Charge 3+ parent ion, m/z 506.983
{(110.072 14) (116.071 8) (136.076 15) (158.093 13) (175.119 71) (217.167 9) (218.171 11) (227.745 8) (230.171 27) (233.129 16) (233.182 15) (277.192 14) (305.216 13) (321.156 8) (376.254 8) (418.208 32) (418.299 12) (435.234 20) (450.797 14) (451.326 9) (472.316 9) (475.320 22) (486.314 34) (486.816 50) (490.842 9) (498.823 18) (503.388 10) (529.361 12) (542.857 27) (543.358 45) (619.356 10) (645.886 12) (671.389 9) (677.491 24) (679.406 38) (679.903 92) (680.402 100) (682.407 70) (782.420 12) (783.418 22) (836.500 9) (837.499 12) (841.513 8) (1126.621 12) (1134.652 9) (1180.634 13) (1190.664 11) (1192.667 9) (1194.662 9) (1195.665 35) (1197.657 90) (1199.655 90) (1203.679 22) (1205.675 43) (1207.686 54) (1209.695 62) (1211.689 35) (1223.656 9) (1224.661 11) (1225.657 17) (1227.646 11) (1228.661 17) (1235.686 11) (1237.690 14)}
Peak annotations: y1 at 175.12, y3 at 435.23, y5 at 619.36, y6 at 782.42, b2^2+ at 450.80, b3^2+ at 486.31, b4^2+ at 542.86, y1-NH3 at 158.09, y2-NH3 at 321.16, y3-NH3 at 418.21, immonium Y at 136.08, tag ion at 305.22
Ranking:
1. (tmtpro)-K(tmtpro)YALPYR: 98%
Elemental formula: C60[13C]14H117N13[15N]4O16 | Calculated monoisotopic mass: 1517.9215 Da | Share of listed intensity explained: 17% | Bonds covered: 5 of 6 | Protein match: Bystin (BYSL, Q13895) | Location: 349-355 | Taxon: Homo sapiens | Precursor neutral mass: 1517.927 Da | Order not fixed by the main ion series: P5-Y6

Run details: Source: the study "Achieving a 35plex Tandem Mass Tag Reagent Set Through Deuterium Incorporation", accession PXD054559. The sample was taken from Homo sapiens. Experimental condition: material: cells. Digested with trypsin. The fragmentation method was HCD.